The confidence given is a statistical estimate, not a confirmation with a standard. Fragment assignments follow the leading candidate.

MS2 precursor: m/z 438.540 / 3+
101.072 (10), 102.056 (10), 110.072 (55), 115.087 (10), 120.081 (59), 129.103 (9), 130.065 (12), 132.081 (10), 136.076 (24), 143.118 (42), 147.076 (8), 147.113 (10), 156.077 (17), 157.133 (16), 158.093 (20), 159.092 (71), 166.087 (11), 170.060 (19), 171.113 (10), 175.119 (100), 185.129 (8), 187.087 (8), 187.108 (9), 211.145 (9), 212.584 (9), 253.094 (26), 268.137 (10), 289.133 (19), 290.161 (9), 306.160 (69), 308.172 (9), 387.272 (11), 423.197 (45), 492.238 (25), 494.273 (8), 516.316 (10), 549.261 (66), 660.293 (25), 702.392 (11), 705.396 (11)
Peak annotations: y_1 +R 175.119, y_2 +M 306.160, y_3 +W 492.238, y_4 +G 549.261, b_2 +GL 171.113, b_3 +H 308.172, b_4 +D 423.197, y_1-NH3 158.093, y_2-NH3 289.133, y_5-NH3 660.293, b_3-H2O 290.161, a_2 143.118, internal HD 253.094, Imm-Q 101.072, Imm-H 110.072, Imm-W 159.092
Top hit: GLHDVDQGWMR
Match probability: 0.99
Not ruled out: -
Modifications: none
Molecular formula: C56H84N18O17S
Calculated monoisotopic mass: 1312.5983 Da
Share of listed intensity explained: 65%
Bonds covered: 7 of 10
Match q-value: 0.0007
Source protein: Chitinase domain-containing protein 1 (CHID1, Q9BWS9)
Position in protein: 125-135
Taxon: Homo sapiens
Order not fixed by the main ion series: G1-L2, V5-Q7

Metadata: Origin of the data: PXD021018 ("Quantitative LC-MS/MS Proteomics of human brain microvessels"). The sample was prepared from Homo sapiens. Conditions of this sample: material: brain microvessels; extract: tryptic peptides (FASP). Protein cleavage by trypsin. Data were collected with HCD fragmentation on Q Exactive HF.